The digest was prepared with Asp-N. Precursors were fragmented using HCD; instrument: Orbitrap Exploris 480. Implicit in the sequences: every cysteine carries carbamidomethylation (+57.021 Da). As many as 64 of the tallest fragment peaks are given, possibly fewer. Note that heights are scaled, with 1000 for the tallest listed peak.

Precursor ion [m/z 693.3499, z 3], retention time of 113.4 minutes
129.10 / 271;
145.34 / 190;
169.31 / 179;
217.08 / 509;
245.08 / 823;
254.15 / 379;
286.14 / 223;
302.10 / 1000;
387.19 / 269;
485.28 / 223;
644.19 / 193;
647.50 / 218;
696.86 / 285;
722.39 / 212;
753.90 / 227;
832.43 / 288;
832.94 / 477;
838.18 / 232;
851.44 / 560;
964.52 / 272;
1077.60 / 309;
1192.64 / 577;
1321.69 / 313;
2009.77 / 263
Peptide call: DEGIGTLAEN(deam)LLEALREHP, 0.98
Formula: C89H144N24O33; Explained intensity: 66%; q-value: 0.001; Residues whose order the peaks leave open: D1-E2, G5-L7, A14-P19
Explained peaks:
- a2, 217.08
- b2, 245.08
- b3, 302.10
- y12^2, 696.86
- y6, 722.39
- y15^2, 832.43
- y15^2 isotope, 832.94
- y7, 851.44
- y8, 964.52
- y9, 1077.60
- y10, 1192.64
- y11, 1321.69